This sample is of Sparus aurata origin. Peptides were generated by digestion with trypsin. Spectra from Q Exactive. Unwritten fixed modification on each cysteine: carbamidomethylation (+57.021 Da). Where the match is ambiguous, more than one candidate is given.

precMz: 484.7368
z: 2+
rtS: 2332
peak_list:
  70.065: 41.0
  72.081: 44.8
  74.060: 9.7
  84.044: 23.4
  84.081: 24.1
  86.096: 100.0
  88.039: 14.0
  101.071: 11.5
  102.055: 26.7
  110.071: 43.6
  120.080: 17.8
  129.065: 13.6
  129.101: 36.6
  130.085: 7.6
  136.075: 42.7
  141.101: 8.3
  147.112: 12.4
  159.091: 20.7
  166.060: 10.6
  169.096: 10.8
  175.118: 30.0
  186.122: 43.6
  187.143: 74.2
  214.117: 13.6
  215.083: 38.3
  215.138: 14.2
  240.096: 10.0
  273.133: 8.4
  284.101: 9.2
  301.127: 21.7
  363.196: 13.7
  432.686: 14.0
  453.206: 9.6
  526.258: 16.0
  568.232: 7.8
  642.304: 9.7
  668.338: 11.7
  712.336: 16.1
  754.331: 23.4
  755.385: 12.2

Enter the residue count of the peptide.
The peptide has 8 residues.

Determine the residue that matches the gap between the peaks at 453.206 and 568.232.
The match is aspartate (D): gap 115.026, residue mass 115.027.

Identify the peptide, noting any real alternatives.
- TLSVDYDR [almost certain]

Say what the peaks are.
72.08 -> immonium V, 74.06 -> a1, 86.10 -> immonium L/I, 88.04 -> immonium D, 136.08 -> immonium Y, 175.12 -> y1, 187.14 -> a2, 215.14 -> b2, 453.21 -> y3, 568.23 -> y4, 754.33 -> y6

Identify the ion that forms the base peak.
The m/z 86.096 peak is immonium L/I, meaning the immonium ion of leucine or isoleucine.

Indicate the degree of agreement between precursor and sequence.
The expected m/z is 484.7378, making the error -2.1 ppm.